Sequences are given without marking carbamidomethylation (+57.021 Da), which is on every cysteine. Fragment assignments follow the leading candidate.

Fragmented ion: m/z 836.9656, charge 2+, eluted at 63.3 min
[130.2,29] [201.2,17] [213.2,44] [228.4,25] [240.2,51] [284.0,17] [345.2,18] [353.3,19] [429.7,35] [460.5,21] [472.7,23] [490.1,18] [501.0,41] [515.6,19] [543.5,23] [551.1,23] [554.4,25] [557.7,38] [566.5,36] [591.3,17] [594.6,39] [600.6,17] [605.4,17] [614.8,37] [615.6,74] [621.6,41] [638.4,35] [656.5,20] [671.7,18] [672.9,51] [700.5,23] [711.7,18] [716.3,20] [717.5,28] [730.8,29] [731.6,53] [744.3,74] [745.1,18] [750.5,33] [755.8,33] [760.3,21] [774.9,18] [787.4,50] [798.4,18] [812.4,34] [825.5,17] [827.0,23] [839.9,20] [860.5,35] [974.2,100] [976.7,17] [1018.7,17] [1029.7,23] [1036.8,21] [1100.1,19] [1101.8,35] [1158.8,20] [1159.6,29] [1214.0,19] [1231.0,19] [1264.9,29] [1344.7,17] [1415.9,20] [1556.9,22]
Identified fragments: y4+ (460.5); y7+ +SAI (731.6); y8+ +E (860.5); y11+ +GAI (1101.8); y12++ +K (615.6); y13+ +D (1344.7); y13++ (672.9); y14+ +A (1415.9); y15++ +A (744.3); y16++ +S (787.4); b8+ (700.5); b11+ +IES (1029.7); b11++ (515.6); y16-NH3+ (1556.9); b3-H2O+ (240.2); b6-H2O+ (554.4)
Possible peptides:
* VSAADKGAIESAITALR 99%
Modifications: none | Chemical formula: C71H125N21O25 | Precursor error: +0.7 ppm | Bond coverage: 11 of 16 | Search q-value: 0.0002 | Taxon: Methylorubrum extorquens | Residues whose order the peaks leave open: G7-A8, A12-I13, T14-R17

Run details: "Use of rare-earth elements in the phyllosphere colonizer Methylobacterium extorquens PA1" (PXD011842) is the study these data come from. The material is from Methylorubrum extorquens PA1. Conditions of this sample: strain: PA1; material: bacterial cells. The digest was prepared with trypsin. Spectra were recorded on Orbitrap Fusion using HCD fragmentation. Fragment masses are of low resolution, good to about 0.5 m/z.